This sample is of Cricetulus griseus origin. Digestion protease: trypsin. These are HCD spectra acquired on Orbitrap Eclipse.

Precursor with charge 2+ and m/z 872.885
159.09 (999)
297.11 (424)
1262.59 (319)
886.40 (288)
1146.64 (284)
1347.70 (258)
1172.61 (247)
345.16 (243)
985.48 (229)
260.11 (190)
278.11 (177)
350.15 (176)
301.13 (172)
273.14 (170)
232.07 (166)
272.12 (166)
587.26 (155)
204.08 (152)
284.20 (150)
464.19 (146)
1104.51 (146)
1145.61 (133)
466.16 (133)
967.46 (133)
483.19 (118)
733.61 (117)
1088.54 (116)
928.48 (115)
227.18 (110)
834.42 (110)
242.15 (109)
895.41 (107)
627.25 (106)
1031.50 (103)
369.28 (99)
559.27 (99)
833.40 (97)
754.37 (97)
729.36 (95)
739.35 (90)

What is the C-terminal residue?
It is aspartate (D).

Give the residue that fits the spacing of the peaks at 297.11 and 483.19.
A residue mass of 186.08, that of tryptophan (W), matches the observed gap of 186.08.

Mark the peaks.
297.11	y2+ +YD
483.19	y3+ +W
232.07	b2+ +C(+57.02)A
345.16	b3+ +L
587.26	b6+ +GGQ
886.40	b9+ +GLE
985.48	b10+ +V
1262.59	b12+ +YN
627.25	b7-NH3+
739.35	b8-H2O+
967.46	b10-H2O+
204.08	a2+
559.27	a6+
242.15	int. ALG
273.14	int. NW-CO
278.11	int. YN
301.13	int. NW
464.19	int. YNW
159.09	imm(W)

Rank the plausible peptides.
C(+57.02)ALGGQGLEVYNWYD
Chance of being right: 0.99

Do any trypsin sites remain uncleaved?
No, none.

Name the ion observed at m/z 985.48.
At m/z 985.48 the ion is b10+, which denotes the first 10 residues (CALGGQGLEV), charge 1+.

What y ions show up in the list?
y2 and y3.